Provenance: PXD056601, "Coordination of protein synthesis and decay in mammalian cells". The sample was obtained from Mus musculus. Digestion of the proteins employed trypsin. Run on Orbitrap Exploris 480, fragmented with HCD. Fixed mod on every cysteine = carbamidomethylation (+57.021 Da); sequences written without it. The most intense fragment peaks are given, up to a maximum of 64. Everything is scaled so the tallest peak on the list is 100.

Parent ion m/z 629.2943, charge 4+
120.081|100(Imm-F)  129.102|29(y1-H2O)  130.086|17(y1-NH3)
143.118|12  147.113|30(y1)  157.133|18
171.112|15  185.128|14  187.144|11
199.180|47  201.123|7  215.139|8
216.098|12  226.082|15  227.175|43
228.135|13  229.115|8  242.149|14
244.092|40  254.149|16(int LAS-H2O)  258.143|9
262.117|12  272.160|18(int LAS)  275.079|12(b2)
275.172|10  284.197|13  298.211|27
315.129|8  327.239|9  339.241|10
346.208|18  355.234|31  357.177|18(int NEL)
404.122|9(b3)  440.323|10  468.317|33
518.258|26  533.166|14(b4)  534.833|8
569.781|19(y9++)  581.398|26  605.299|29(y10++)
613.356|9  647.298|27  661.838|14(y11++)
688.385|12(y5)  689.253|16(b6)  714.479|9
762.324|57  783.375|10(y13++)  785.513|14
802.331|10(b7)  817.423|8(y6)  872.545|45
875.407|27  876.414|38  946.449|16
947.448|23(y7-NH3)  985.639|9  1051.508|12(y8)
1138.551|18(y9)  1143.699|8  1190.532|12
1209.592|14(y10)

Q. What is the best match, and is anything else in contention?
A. NCEEVGLFNELASSFEHEFKK - 99%
Probable second peptide in the scan: ILAIGLINEALDEGDAQK, 3+, precursor 628.34. Ions: 227.175 -> b2, 275.172 -> y2, 298.211 -> b3, 346.208 -> y3, 468.317 -> b5, 518.258 -> y5, 581.398 -> b6, 647.298 -> y6, 762.324 -> y7, 875.407 -> y8, 946.449 -> y9